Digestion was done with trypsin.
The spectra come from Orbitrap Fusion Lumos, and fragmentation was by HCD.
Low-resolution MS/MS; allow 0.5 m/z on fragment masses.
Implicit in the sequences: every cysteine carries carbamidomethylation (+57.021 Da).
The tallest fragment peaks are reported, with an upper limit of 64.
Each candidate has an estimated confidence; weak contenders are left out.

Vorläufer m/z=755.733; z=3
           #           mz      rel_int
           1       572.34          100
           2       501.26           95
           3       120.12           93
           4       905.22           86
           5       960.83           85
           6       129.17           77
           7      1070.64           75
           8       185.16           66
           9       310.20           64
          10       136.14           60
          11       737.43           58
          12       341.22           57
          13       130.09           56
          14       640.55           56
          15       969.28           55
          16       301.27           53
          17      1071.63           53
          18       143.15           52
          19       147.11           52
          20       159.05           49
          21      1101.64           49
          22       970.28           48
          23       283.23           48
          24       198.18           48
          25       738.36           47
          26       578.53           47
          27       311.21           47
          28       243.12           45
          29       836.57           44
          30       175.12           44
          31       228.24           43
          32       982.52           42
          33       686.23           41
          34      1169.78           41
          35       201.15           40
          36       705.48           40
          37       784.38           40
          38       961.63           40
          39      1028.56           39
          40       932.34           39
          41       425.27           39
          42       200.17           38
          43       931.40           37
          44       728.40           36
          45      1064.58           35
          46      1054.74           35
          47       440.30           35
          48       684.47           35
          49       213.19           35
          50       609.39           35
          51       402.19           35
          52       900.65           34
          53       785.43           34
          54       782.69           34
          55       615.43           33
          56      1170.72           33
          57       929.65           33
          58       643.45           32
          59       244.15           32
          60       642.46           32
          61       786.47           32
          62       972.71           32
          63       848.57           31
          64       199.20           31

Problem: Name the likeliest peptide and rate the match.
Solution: GTGIQNLQNFKDLVQALDYK (0.99)

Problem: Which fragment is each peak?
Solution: 120.12 imm F, 905.22 y(15)(2+), 310.20 y(2), 136.14 imm Y, 737.43 y(6), 969.28 y(16)(2+), 147.11 y(1), 159.05 b(2), 836.57 y(7), 425.27 y(3), 1064.58 y(9), 684.47 b(7), 609.39 y(5)

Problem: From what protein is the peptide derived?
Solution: TauD/TfdA-like domain-containing protein (A0A913Y8E9), residues 118 to 137.

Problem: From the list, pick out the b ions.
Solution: b2 and b7.

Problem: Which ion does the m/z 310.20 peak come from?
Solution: Ion: y(2). m/z: 310.20. Corresponds to the last 2 residues (YK), charge 1+.

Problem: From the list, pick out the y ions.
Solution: y1, y2, y3, y5, y6, y7, y9, y15 and y16.